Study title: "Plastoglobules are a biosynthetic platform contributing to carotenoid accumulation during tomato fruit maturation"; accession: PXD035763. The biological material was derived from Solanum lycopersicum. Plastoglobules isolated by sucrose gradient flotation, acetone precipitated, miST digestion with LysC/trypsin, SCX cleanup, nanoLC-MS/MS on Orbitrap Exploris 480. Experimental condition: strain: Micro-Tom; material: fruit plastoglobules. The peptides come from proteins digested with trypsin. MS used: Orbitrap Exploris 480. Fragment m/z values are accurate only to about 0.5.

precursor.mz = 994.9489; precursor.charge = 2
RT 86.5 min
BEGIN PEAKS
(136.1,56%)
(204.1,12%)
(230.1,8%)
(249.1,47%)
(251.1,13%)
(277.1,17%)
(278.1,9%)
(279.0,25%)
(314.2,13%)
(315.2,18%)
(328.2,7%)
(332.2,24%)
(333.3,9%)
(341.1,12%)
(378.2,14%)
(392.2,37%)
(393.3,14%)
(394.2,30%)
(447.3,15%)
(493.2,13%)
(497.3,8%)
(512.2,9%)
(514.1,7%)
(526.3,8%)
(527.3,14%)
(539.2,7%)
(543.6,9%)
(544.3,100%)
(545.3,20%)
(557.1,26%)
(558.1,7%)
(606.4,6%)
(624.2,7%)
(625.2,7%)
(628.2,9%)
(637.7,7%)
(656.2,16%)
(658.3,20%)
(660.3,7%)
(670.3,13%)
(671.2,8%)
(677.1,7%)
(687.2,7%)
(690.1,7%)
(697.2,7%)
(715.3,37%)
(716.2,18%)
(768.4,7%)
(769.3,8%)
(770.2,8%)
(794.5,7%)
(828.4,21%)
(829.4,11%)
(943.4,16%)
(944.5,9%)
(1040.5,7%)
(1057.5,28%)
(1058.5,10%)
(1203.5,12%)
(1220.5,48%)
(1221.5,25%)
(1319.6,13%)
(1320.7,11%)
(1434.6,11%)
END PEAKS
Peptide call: IYDYDVYNDLGNPDQGK
Chance of being right: 0.99
Mods: none
Explained intensity: 68%
Protein's organism: Solanum lycopersicum
Precursor neutral mass: 1987.883 Da
Order not fixed by the main ion series: I1-Y2, G16-K17
Labelled peaks: Imm-Y (136.1) | y(2) (204.1) | a(2) (249.1) | b(2) (277.1) | y(3)-18 (314.2) | y(3)-17 (315.2) | y(3) (332.2) | b(3) (392.2) | y(4) (447.3) | y(5)-18 (526.3) | a(4) or y(5)-17 (527.3) | y(5) (544.3) | y(5) iso1 (545.3) | y(6) (658.3) | y(12)^2 (660.3) | b(5) (670.3) | y(7)-18 (697.2) | y(7) (715.3) | y(7) iso1 (716.2) | b(6) (769.3) | y(8) (828.4) | y(8) iso1 (829.4) | y(9) (943.4) | y(9) iso1 (944.5) | y(10)-17 (1040.5) | y(10) (1057.5) | y(10) iso1 (1058.5) | y(11)-17 (1203.5) | y(11) (1220.5) | y(11) iso1 (1221.5) | y(12) (1319.6) | y(12) iso1 (1320.7) | y(13) (1434.6)